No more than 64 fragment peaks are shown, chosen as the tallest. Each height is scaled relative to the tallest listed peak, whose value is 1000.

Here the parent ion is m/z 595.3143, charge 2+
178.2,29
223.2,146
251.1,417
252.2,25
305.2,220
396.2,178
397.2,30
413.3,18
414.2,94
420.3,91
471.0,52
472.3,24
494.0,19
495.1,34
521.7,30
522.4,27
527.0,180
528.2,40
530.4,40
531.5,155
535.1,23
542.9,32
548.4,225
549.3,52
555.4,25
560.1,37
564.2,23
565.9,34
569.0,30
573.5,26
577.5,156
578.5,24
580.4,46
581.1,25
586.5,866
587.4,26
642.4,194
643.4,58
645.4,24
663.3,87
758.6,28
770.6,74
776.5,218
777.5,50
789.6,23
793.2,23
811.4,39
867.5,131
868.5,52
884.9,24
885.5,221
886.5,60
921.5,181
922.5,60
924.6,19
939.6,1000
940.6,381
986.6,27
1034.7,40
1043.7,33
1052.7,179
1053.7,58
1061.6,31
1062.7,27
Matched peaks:
a2+	223.2
b2+	251.1
y3+	305.2
b3-H2O+	396.2
b3+	414.2
y4+	420.3
y9++	527.0
y5-H2O+	530.4
y5+	548.4
y5+ 13C	549.3
p-H2O++	586.5
b5+	642.4
b5+ 13C	643.4
y6-H2O+	645.4
y6+	663.3
b6+	770.6
y7+	776.5
y7+ 13C	777.5
b7-H2O+	867.5
b7+	885.5
b7+ 13C	886.5
y8-H2O+	921.5
y8+	939.6
y8+ 13C	940.6
b8+	986.6
y9-H2O+	1034.7
b9+	1043.7
y9+	1052.7
y9+ 13C	1053.7
Interpretation: HLYLDKDTGK
Probability correct: 99%
Modified residues: none
Chemical formula: C53H84N14O17
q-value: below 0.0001
Protein match: Beta-ketoacyl-[acyl-carrier-protein] synthase III (fabH, A6QFJ3)
Measured neutral mass: 1188.614 Da

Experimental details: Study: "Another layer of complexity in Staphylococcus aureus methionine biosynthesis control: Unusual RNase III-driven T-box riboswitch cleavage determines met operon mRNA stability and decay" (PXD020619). Organism of origin: Staphylococcus aureus subsp. aureus str. Newman. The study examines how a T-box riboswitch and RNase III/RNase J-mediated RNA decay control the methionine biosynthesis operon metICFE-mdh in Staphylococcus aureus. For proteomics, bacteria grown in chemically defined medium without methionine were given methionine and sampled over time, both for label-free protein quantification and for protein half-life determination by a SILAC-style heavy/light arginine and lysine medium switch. Sample conditions: strain: Newman; material: cells; medium: chemically defined medium without methionine; treatment: methionine addition after methionine deprivation; dose: 10 mM methionine; time: 240 min after methionine addition; method: Orbitrap Elite, label-free. Digestion was done with trypsin. Fragmentation mode: CID. The fragment scans are low resolution (about ±0.5 m/z).